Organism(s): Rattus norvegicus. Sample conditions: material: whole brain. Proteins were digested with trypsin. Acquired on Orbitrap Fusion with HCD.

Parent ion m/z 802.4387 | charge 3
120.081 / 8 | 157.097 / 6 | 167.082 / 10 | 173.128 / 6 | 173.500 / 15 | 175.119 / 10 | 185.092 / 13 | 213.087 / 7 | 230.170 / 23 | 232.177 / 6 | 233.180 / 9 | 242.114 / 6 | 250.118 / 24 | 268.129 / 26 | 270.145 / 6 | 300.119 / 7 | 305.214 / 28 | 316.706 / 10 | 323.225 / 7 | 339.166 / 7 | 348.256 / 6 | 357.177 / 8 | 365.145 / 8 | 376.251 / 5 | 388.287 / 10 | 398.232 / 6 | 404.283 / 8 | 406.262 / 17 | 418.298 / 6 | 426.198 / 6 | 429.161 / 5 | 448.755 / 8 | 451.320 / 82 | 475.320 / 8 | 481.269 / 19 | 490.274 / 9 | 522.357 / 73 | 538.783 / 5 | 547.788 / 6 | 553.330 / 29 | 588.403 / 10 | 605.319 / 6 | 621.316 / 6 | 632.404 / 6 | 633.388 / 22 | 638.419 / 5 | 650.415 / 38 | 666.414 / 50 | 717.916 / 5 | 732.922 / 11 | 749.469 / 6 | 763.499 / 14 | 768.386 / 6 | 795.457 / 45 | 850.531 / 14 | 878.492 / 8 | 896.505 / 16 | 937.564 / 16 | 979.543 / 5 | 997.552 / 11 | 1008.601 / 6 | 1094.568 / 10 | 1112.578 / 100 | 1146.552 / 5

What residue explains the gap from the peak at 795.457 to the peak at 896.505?
The observed gap, 101.048, agrees with the residue mass of threonine (T), 101.048.

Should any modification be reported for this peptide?
Yes. What should be reported: a TMTpro tag on the N-terminus and a TMTpro tag on K17.

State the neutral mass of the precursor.
It comes to 2404.294 Da, via (m/z − 1.00728) × 3.

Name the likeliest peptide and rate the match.
(tmtpro)-TFIETTDPSTASSLQAK(tmtpro)
ID confidence: 99%
Close rivals: none

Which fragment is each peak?
120.08 is imm(F), 157.10 is int. PS-28, 167.08 is int. PS-18, 185.09 is int. PS, 213.09 is int. DP, 300.12 is int. DPS, 305.21 is whole tag, 357.18 is int. PSTA, 406.26 is b1, 451.32 is y1, 522.36 is y2, 553.33 is b2, 632.40 is y3-18, 633.39 is y3-17, 638.42 is a3, 650.42 is y3, 666.41 is b3, 763.50 is y4, 795.46 is b4, 850.53 is y5, 878.49 is b5-18, 896.51 is b5, 937.56 is y6, 979.54 is b6-18, 997.55 is b6, 1008.60 is y7, 1094.57 is b7-18, 1112.58 is b7

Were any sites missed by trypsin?
Zero missed sites.